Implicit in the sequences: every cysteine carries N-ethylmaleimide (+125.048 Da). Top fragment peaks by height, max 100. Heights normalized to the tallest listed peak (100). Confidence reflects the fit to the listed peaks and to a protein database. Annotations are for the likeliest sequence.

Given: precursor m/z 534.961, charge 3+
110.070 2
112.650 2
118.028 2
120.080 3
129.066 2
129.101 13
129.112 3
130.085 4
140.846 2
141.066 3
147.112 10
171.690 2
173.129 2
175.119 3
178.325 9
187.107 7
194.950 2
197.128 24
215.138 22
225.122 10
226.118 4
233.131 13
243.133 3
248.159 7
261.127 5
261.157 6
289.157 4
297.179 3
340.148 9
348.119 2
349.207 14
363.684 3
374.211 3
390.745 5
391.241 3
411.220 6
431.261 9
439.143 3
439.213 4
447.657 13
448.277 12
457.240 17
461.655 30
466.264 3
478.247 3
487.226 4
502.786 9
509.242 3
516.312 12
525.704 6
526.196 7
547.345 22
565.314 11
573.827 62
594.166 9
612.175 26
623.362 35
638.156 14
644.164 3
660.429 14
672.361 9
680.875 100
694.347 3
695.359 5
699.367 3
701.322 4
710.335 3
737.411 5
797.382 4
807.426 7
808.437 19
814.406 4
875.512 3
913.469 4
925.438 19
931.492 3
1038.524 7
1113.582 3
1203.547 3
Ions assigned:
147.112	y1
248.159	y2
349.207	y3
448.277	y4
547.345	y5
660.429	y6
875.512	y8
516.312	y9++
573.827	y10++
623.362	y11++
680.875	y12++
737.411	y13++
243.133	b2
129.101	y1-H2O
130.085	y1-NH3
565.314	y10-NH3++
672.361	y12-NH3++
225.122	b2-H2O
340.148	b3-H2O
439.213	b4-H2O
710.335	b6-H2O
797.382	b7-H2O
925.438	b8-H2O
1038.524	b9-H2O
215.138	a2
487.226	DRSQ internal
129.112	immonium R
Call: ELDVDRSQIVVTTK
P(correct): 99%
Formula: C68H119N19O25
Bond coverage: 12 of 13
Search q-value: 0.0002
Precursor neutral mass: 1601.861 Da
Order taken from the database: S7-Q8

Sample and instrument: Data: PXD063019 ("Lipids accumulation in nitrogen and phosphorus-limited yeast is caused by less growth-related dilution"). Species in the dataset: Yarrowia lipolytica and Rhodotorula toruloides. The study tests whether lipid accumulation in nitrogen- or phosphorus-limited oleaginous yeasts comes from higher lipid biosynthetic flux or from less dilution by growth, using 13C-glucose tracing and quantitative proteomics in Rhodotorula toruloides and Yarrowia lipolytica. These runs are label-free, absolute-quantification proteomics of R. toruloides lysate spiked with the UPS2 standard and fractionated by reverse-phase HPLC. Sample conditions: strain: IFO0880; material: cells; method: label-free data-dependent acquisition, Orbitrap Fusion Lumos. For digestion, trypsin was used. Spectra were acquired by HCD fragmentation.